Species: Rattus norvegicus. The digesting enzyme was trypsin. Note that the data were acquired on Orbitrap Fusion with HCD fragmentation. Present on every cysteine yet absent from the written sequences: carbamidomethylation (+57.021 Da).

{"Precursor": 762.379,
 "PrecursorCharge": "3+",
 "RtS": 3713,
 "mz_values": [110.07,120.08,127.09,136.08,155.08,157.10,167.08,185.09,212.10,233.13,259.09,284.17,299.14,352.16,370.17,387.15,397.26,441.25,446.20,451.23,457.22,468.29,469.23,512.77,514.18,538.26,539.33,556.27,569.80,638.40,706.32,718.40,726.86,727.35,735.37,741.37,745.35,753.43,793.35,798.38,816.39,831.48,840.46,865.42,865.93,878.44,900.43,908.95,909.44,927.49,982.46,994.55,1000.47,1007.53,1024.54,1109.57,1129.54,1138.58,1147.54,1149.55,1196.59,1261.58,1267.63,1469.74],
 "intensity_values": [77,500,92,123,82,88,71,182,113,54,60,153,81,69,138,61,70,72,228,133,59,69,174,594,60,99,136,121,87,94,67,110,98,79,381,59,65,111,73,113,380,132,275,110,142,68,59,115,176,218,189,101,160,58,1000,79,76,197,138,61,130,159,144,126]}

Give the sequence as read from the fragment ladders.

The neutral mass calculated from the precursor m/z 762.379 and charge 3+ is 2284.115 Da.

Take water plus a proton (19.018) as the start and read the y series from the C-terminus:
y2 284.17: +265.15 = a mass that would fit H + K
y3 397.26: +113.09 = L/I
y4 468.29: +71.03 = A
y5 539.33: +71.04 = A
y6 638.40: +99.07 = V
y7 753.43: +115.03 = D
y8 840.46: +87.03 = S
y9 927.49: +87.03 = S
y10 1024.54: +97.05 = P
y11 1138.58: +114.04 = N
y(n) 1469.74: +331.16 = a gap (residues unknown)
Interval from the last y ion to the full peptide (MH+): 815.38 = a gap (residues unknown)

In the b series, reading runs from the N-terminus and begins at a proton (1.007):
b2 155.08: +154.07 = a mass that would fit G + P
b3 212.10: +57.02 = G
b4 299.14: +87.04 = S
b5 370.17: +71.03 = A
b6 469.23: +99.06 = V
b7 556.27: +87.04 = S
b9 816.39: +260.12 = a mass that would fit L/I + M(+15.99), or P + Y
b11 1000.47: +184.08 = a mass that would fit P + S
b12 1147.54: +147.07 = F
b13 1261.58: +114.04 = N

These steps get as far as <154.07>GSAVS<260.12><184.08>FNPSSDVAAL<265.15>, leaving the gaps open. L is written for L/I.

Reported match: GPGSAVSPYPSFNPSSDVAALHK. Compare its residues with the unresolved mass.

GP accounts for the 154.07 gap (calc. 154.074).
PY accounts for the 260.12 gap (calc. 260.116).
PS accounts for the 184.08 gap (calc. 184.085).
HK accounts for the 265.15 gap (calc. 265.154).
Its calculated mass is 2284.112 Da, and the precursor gives 2284.115.

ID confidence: 95%
Ions assigned: 1024.54 [y10], 512.77 [y10^2], 120.08 [immonium F], 735.37 [y14^2], 816.39 [b9], 840.46 [y8], 446.20 [internal PSFN], 927.49 [y9], 1138.58 [y11], 982.46 [b11-H2O], 185.09 [internal SP], 909.44 [y17^2+i], 469.23 [b6], 1000.47 [b11], 1261.58 [b13], 284.17 [y2], 1267.63 [y12-H2O], 865.93 [y16^2+i], 1147.54 [b12], 370.17 [b5], 539.33 [y5], 451.23 [b6-H2O], 1469.74 [y14], 136.08 [immonium Y], 556.27 [b7], 908.95 [y17^2], 798.38 [b9-H2O], 212.10 [b3], 753.43 [y7], 865.42 [y16^2], 538.26 [b7-H2O], 726.86 [y14-NH3^2], 638.40 [y6], 127.09 [a2], 157.10 [internal SP-CO], 569.80 [y11^2], 155.08 [b2], 299.14 [b4], 110.07 [immonium H], 1129.54 [b12-H2O], 441.25 [a6], 167.08 [internal SP-H2O], 397.26 [y3], 468.29 [y4], 352.16 [b5-H2O], 706.32 [internal PYPSFN], 387.15 [internal PSSD], 900.43 [y17-NH3^2]